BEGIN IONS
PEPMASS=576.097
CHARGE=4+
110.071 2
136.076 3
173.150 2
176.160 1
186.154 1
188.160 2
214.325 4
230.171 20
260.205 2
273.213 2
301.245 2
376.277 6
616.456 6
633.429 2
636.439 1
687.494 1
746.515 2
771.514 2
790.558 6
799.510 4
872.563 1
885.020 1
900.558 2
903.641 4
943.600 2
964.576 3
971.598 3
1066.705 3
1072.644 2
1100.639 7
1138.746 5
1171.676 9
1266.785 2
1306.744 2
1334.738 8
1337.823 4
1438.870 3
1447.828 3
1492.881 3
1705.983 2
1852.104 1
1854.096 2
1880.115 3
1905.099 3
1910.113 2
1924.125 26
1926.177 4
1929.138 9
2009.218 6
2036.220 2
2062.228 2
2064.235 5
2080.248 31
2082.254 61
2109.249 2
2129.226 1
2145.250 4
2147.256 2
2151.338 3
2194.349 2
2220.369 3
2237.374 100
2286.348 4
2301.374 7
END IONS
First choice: [TMT6plex]-M[Oxidation]K[TMT6plex]ETAEAYLGK[TMT6plex]K[TMT6plex]
Confidence: fairly confident, 90%
Alternatives: nothing close
Mods: a TMT 6/10/11-plex tag on the N-terminus, oxidation on M1, a TMT 6/10/11-plex tag on K2, a TMT 6/10/11-plex tag on K11 and a TMT 6/10/11-plex tag on K12
Chemical formula: C92[13C]16H181N19[15N]4O28S
Monoisotopic mass: 2300.3585 Da
Explained intensity: 22%
Protein match: Endoplasmic reticulum chaperone BiP (HSPA5, P11021)
Residues: 153-164
Taxon: Homo sapiens
Precursor neutral mass: 2300.359 Da
Interpreted peaks: 230.171 (whole tag), 1171.676 (b7-CH4SO), 1334.738 (b8-CH4SO), 1100.639 (b6-CH4SO), 2301.374 (precursor), 376.277 (y1), 790.558 (y3), 1337.823 (y8), 799.510 (b3-CH4SO), 903.641 (y4), 1066.705 (y5), 1438.870 (y9), 136.076 (imm. Y), 971.598 (b5-CH4SO), 1447.828 (b9-CH4SO), 900.558 (b4-CH4SO), 1266.785 (y7)

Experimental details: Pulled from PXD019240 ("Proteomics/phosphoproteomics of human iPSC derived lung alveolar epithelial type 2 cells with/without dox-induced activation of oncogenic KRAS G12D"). The sample originates from Homo sapiens. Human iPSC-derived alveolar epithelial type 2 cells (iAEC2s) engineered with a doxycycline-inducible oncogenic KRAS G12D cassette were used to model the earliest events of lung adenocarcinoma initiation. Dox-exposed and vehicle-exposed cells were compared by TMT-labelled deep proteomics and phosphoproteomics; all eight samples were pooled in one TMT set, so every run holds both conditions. The sample: strain: iPSC line with NKX2-1 GFP and SFTPC tdTomato reporters; material: iPSC-derived alveolar epithelial type 2 cells; genotype: doxycycline-inducible KRAS G12D in AAVS1; extract: whole proteome; tmt mix: doxycycline vs vehicle. Digestion protease: trypsin. The instrument was Q Exactive HF-X. Charge deconvolution was applied to those fragments whose charge was readable.